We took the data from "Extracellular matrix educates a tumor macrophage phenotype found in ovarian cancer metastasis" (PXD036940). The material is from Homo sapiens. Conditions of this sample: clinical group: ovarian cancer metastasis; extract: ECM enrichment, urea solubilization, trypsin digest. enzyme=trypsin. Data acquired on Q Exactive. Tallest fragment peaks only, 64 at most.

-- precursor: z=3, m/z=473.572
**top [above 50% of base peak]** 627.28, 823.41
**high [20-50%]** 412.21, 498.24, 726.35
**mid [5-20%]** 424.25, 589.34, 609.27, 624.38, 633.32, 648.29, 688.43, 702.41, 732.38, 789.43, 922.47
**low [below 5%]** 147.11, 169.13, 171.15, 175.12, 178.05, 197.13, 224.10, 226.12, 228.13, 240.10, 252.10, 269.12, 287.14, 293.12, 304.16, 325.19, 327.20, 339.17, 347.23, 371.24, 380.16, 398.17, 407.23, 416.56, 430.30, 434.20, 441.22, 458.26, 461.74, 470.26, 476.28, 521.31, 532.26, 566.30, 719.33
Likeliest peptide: DGPQVVPVEGHER (confident, 99%)
Modifications: none; Share of listed intensity explained: 71%; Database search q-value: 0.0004; Protein match: Tenascin-X (TNXB, P22105); Residues: 1712-1724; Protein's organism: Homo sapiens; Order not fixed by the main ion series: D1-Q4
Fragment matches:
169.13 → VP-CO internal
175.12 → y1
197.13 → VP internal
226.12 → PQ internal
228.13 → QV internal
252.10 → b3-H2O
287.14 → y2-NH3
304.16 → y2
325.19 → PQV internal
327.20 → QVV internal
380.16 → b4-H2O
398.17 → b4
412.21 → y7++
424.25 → PQVV internal
441.22 → y3
461.74 → y8++
498.24 → y4
521.31 → PQVVP internal
566.30 → y10-H2O++
609.27 → y5-H2O
627.28 → y5
726.35 → y6
823.41 → y7
922.47 → y8